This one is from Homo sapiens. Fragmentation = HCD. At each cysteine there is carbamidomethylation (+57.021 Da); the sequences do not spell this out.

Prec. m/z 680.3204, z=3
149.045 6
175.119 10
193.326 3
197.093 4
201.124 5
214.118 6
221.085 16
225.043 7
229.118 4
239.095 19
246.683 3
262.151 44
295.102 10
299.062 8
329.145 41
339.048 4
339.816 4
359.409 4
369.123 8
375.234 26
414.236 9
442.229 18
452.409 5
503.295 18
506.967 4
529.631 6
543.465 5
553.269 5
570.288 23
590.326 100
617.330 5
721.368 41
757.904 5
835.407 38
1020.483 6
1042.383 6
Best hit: VNDIQSSSSTGQNMSQISR 99%
Calculated monoisotopic mass: 2037.9385 Da
Precursor mass error: +0.4 ppm
Explained intensity: 75%
Bonds covered: 12 of 18
Protein: Aryl hydrocarbon receptor nuclear translocator 2 (ARNT2, Q9HBZ2)
Marked peaks:
175.119: y1
197.093: b2-NH3
201.124: int(IS)
214.118: b2
229.118: int(DI)
262.151: y2
329.145: b3
375.234: y3
414.236: a4
442.229: b4
503.295: y4
570.288: b5
590.326: y5
721.368: y6
835.407: y7
1020.483: y9